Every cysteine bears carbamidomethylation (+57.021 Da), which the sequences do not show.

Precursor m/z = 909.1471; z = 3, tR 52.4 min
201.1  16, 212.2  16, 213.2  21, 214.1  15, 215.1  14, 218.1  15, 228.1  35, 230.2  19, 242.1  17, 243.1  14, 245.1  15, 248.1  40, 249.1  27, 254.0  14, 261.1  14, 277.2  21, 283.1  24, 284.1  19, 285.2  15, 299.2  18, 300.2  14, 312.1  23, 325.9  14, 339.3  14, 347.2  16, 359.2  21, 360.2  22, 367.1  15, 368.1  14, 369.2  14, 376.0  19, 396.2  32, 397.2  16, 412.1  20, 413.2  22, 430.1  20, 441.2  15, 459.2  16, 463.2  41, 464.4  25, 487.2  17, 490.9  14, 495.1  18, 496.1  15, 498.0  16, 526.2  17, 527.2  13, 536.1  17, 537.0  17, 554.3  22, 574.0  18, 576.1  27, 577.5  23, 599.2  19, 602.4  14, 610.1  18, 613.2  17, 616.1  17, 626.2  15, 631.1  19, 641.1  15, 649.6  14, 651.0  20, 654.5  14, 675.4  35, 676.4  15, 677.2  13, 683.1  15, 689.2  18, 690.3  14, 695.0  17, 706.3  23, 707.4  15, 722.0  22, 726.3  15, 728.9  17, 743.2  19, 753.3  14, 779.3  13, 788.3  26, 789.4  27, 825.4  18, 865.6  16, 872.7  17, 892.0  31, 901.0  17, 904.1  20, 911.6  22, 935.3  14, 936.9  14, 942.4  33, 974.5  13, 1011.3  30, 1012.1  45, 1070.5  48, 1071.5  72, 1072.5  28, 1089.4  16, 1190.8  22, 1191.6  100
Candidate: VTEEGNLVQLANLNCPGQIVISGTAK (near certain)
Modified residues: only the fixed ones; Theoretical neutral mass: 2724.4116 Da; Matched intensity: 17%; Bonds covered: 11 of 25; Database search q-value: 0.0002; Neutral mass: 2724.419 Da; Order taken from the database: V1-T2, G5-L7, Q9-C15, P16-Q18, G23-T24, A25-K26
Marked peaks:
b2: 201.1
y2: 218.1
b3-H2O: 312.1
y4: 376.0
b4: 459.2
y5: 463.2
y6: 576.1
y7: 675.4
y7+i: 676.4
b7-NH3: 726.3
b7: 743.2
y8: 788.3
y18²⁺: 942.4
y11: 1070.5

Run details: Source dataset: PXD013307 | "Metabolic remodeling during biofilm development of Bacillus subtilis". Species of origin: Bacillus subtilis subsp. subtilis NCIB 3610 = ATCC 6051 = DSM 10. Sample conditions: strain: NCIB 3610; material: pellicle biofilm cells; time: 28 h. Cleaved with trypsin. Method used for fragmentation: HCD. The fragment scans are low resolution (about ±0.5 m/z).